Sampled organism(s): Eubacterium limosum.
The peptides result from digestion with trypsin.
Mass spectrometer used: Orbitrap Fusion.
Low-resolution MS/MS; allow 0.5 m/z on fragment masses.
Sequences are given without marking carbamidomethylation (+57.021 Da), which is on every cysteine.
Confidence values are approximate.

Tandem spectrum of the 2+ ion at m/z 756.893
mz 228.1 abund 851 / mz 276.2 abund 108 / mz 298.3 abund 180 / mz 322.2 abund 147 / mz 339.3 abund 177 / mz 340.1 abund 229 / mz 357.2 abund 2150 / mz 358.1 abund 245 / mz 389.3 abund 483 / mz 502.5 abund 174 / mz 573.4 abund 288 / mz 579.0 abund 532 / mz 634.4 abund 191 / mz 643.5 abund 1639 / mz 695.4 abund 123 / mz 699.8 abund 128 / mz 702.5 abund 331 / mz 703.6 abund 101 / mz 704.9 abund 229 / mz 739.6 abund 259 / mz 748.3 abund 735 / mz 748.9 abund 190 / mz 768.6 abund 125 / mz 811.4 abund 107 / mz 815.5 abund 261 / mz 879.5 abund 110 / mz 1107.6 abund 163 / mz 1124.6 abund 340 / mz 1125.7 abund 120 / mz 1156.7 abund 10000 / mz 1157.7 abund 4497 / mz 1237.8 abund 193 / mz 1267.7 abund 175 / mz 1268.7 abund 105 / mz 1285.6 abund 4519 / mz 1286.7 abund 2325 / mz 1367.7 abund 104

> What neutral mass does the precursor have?
That works out to 1511.771 Da: (m/z − 1.00728) × 2.

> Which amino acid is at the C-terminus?
Residue: lysine (K).

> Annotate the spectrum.
m/z 276.2: y2 +EK
m/z 389.3: y3 +L
m/z 573.4: y5 +AL
m/z 702.5: y6 +E
m/z 815.5: y7 +L
m/z 1156.7: y10 +PDE
m/z 579.0: y10++
m/z 1285.6: y11 +E
m/z 643.5: y11++
m/z 228.1: b2 +NI
m/z 357.2: b3 +E
m/z 811.4: b7
m/z 1124.6: b10 +EAL
m/z 1267.7: y11-H2O
m/z 340.1: b3-NH3
m/z 1107.6: b10-NH3
m/z 358.1: b3 iso1
m/z 703.6: y6 iso1
m/z 1125.7: b10 iso1
m/z 1157.7: y10 iso1
m/z 1286.7: y11 iso1

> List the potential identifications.
NIEPDELEALLEK, probability 0.99

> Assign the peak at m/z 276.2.
mz=276.2; ion=y2; description=the last 2 residues (EK), charge 1+

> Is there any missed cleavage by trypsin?
Count: 0.